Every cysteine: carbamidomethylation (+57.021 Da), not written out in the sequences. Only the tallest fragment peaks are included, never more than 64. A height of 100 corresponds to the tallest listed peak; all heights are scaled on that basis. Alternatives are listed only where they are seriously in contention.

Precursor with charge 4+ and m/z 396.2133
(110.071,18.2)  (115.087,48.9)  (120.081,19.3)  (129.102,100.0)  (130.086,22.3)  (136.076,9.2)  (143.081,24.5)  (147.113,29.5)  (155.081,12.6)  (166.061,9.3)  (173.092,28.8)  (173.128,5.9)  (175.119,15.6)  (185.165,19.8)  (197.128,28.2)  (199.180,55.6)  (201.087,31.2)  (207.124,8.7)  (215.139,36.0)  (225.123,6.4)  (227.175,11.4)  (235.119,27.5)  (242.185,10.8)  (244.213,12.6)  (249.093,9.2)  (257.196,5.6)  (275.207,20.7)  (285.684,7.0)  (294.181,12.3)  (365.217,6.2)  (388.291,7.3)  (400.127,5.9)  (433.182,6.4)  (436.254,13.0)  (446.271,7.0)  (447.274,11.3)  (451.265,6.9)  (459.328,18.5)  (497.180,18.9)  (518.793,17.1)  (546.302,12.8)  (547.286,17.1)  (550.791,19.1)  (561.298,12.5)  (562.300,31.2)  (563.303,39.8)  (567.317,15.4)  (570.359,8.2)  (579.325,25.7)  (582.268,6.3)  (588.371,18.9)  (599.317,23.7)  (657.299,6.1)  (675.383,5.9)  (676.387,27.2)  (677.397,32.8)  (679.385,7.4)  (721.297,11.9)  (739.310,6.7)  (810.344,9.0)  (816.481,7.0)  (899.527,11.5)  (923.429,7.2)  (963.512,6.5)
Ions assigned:
110.071	H immonium
115.087	a2
129.102	y1-H2O
130.086	y1-NH3
143.081	b2
147.113	y1
257.196	y2-H2O
275.207	y2
285.684	y5-H2O++
388.291	y3
400.127	int(HM[Oxidation]D)
459.328	y4
497.180	int(PHM[Oxidation]D)
518.793	y9-CH4SO++
550.791	y9++
567.317	y10-CH4SO++
570.359	y5-H2O
588.371	y5
599.317	y10++
739.310	int(PHM[Oxidation]DIE)
816.481	y7
963.512	y8
Putative peptide: AAELPHM[Oxidation]DIEALKK [99%]
Precursor mass error: +0.5 ppm; Backbone bonds with an ion: 10 of 13; Taxon: Danio rerio; Order taken from the database: E3-L4, D8-I9

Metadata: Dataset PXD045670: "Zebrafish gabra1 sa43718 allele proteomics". The specimen is from Danio rerio. Experimental condition: material: whole brain homogenate. Digestion was done with trypsin. MS instrument: Q Exactive.